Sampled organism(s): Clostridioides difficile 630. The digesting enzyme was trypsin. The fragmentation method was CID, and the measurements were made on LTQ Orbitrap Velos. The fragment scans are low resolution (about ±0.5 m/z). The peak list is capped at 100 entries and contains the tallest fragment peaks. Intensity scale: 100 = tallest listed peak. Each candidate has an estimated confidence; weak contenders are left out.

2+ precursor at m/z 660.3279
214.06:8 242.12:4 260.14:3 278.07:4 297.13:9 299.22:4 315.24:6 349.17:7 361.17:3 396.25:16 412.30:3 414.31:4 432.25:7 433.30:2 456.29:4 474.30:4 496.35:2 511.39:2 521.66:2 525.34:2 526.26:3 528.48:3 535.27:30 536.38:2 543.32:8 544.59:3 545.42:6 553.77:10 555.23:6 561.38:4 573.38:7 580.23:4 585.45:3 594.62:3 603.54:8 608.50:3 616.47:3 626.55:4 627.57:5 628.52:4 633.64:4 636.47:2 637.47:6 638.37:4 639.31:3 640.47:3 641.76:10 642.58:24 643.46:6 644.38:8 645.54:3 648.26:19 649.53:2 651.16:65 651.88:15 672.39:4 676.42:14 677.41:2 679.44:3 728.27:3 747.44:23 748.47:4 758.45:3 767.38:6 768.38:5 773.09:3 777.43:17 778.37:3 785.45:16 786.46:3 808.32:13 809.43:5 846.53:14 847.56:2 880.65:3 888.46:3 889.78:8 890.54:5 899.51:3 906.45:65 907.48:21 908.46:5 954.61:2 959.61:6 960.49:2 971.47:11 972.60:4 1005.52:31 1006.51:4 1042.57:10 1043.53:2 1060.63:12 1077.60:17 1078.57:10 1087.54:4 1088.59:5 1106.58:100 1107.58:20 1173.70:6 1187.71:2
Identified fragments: 349.17: y3 +AMK, 535.27: y5 +N(+0.98)A, 648.26: y6 +I, 777.43: y7 +E, 906.45: y8 +E, 1005.52: y9 +V, 1106.58: y10 +T, 553.77: y10²⁺, 214.06: b2 +NV, 315.24: b3 +T, 414.31: b4 +V, 543.32: b5 +E, 672.39: b6 +E, 785.45: b7 +I, 971.47: b9 +N(+0.98)A, 1042.57: b10 +A, 1173.70: b11 +M, 260.14: y2-H2O, 888.46: y8-H2O, 1088.59: y10-H2O, 1187.71: y11-H2O, 297.13: b3-H2O, 396.25: b4-H2O, 525.34: b5-H2O, 526.26: b5-NH3, 767.38: b7-H2O, 644.38: a6, 651.16: p-H2O²⁺, 536.38: y5 13C, 778.37: y7 13C, 786.46: b7 13C, 907.48: y8 13C, 972.60: b9 13C, 1006.51: y9 13C, 1043.53: b10 13C, 1107.58: y10 13C
Sequence: NVTVEEIN(+0.98)AAMK
Assignment confidence: fair
Neutral mass: 1318.641 Da